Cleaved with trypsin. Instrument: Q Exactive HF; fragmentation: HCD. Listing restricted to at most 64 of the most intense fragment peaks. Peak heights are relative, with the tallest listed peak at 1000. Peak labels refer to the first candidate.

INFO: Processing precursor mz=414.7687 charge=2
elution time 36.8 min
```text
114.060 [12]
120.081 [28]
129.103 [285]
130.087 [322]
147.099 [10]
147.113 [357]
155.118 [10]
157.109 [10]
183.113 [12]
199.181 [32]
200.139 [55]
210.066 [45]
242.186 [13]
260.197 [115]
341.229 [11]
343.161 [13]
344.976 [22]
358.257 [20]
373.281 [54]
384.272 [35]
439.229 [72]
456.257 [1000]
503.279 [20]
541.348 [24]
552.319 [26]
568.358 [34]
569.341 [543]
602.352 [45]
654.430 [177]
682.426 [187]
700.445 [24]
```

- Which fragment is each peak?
  456.257 = b4, 569.341 = b5, 147.113 = y1, 130.087 = y1-NH3, 129.103 = y1-H2O, 682.426 = b6, 654.430 = a6, 260.197 = y2, 439.229 = b4-NH3, 373.281 = y3, 552.319 = b5-NH3, 541.348 = a5, 242.186 = y2-H2O, 341.229 = b3

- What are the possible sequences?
  RALDILK
Certainty: 95%

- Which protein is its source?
  Nicotinate-nucleotide--dimethylbenzimidazole phosphoribosyltransferase (cobT, Q180T6), residues 298 to 304.

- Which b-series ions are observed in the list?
  b3, b4, b5 and b6.

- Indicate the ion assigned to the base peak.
  Identity of m/z 456.257: b4 - the first 4 residues (RALD), charge 1+.

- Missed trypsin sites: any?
  The peptide has 1, after R1.